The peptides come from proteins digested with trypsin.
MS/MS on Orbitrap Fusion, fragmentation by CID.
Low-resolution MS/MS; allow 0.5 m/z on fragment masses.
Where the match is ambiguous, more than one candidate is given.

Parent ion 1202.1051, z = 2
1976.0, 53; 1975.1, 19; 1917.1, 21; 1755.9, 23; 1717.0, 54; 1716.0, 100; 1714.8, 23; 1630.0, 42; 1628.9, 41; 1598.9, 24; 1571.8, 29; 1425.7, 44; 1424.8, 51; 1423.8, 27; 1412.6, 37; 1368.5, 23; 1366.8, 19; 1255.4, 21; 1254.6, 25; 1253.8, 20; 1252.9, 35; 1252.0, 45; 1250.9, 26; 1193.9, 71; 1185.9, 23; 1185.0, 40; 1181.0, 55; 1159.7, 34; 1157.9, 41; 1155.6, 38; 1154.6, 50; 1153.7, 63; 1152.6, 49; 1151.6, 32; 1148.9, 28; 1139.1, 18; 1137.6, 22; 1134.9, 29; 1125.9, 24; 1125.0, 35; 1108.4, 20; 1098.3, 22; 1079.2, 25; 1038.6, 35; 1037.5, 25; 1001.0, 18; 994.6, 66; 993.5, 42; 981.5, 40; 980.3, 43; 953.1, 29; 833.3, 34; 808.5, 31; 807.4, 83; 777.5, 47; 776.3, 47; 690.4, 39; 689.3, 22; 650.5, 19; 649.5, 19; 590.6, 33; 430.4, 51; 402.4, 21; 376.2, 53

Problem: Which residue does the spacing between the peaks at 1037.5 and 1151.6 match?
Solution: Gap: 114.1 | Match: asparagine (N) | Residue mass: 114.0

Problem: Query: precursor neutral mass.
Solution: The calculation (m/z − 1.00728) × 2 returns 2402.196 Da.

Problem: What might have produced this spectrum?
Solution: (tmt)-TVC(cam)VSGFGNVC(cam)WGTC(cam)LK(tmt)
Chance of being right: 99%

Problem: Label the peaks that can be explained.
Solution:
- 807.4: y5
- 1153.7: y7
- 376.2: y1
- 430.4: b2
- 1154.6: y7 M+1
- 776.3: b5
- 980.3: b7
- 993.5: y6
- 833.3: b6
- 1151.6: b9
- 808.5: y5 M+1
- 1423.8: y10
- 1037.5: b8
- 1714.8: y13
- 689.3: b4
- 402.4: a2
- 1366.8: y9
- 649.5: y3

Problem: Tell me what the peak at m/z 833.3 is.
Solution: The signal at m/z 833.3 is annotated b6: the first 6 residues (TVCVSG), charge 1+.

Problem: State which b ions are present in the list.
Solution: b2, b4, b5, b6, b7, b8 and b9.

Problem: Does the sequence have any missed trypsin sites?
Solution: No missed sites.